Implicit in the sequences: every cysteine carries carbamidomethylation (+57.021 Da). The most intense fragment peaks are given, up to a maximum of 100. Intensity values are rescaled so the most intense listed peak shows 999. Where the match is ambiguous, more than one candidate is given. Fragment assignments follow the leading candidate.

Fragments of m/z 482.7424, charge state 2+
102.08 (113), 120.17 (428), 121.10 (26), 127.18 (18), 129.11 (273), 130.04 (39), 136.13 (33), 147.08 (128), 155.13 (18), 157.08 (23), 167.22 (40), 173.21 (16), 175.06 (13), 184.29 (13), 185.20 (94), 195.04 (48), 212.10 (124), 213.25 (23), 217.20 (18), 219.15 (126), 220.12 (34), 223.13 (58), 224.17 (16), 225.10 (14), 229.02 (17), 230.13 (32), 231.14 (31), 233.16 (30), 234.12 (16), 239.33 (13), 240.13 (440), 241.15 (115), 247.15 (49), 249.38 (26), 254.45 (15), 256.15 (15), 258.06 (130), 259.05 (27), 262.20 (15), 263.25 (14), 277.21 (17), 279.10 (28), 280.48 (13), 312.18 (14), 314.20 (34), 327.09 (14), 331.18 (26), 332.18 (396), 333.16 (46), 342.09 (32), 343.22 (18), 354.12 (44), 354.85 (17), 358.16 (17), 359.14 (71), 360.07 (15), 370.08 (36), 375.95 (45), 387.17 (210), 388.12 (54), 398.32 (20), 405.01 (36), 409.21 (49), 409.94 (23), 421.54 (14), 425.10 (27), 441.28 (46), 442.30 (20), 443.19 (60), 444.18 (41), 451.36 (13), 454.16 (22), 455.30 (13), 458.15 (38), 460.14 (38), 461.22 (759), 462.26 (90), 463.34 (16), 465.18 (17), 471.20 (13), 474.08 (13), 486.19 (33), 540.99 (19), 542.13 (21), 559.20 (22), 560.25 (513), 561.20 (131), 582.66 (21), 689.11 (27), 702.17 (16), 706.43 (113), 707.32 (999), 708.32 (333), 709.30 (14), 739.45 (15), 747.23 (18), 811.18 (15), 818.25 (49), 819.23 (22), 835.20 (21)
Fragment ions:
a1: 102.08
imm. F: 120.17
y1: 185.20
a2: 230.13
b2-H2O: 240.13
b2: 258.06
y2-H2O: 314.20
y2: 332.18
y5++: 354.12
b3-H2O: 387.17
y3-H2O: 443.19
y3: 461.22
y3 isotope: 462.26
b4-H2O: 486.19
y4: 560.25
y4 isotope: 561.20
y5: 707.32
y5 isotope: 708.32
Suggested sequence: EQFVEFR[+10.0083]
ID confidence: very high
Modified residues: a heavy SILAC label on R7 | Molecular formula: C38[13C]6H63N7[15N]4O13 | Theoretical neutral mass: 963.4690 Da | Share of listed intensity explained: 63% | Observed mass: 963.470 Da | Residues the ladder does not order: E1-Q2

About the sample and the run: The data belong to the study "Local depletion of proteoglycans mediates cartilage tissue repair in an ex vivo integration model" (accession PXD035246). Sample source (organism): Sus scrofa domesticus. The sample: material: articular cartilage explant; medium: SILAC DMEM with 10% dialyzed FBS, heavy arginine and lysine. The protein sample was treated with trypsin for digestion. The mass spectrometer used was Orbitrap Fusion Lumos, with HCD as the fragmentation method. The fragment scans are low resolution (about ±0.5 m/z).